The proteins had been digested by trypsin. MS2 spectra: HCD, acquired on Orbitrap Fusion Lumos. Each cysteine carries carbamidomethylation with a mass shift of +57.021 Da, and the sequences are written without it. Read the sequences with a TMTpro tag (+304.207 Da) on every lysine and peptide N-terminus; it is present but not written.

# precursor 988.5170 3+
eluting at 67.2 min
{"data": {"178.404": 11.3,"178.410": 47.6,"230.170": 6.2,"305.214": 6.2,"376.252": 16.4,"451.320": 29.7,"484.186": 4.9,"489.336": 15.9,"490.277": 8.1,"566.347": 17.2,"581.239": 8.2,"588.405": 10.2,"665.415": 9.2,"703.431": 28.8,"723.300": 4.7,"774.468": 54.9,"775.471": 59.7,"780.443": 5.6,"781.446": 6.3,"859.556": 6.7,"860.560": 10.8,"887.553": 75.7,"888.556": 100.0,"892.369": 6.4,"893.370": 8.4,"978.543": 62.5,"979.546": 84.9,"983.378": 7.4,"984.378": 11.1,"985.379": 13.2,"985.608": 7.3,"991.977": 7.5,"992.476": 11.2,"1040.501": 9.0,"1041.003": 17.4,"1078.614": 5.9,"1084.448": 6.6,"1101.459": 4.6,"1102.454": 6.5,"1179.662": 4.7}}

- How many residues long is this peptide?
  Number of residues: 22.

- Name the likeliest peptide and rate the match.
  AIVDALPPPCESACTVPTDVDK
Match confidence: 99%
Not ruled out: none in contention

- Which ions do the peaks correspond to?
  305.214 whole tag, 376.252 b1, 451.320 y1, 484.186 PPCE internal, 489.336 b2, 566.347 y2, 581.239 PPPCE internal, 588.405 b3, 665.415 y3, 703.431 b4, 774.468 b5, 780.443 y4, 859.556 a6, 887.553 b6, 978.543 y6

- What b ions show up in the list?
  b1, b2, b3, b4, b5 and b6.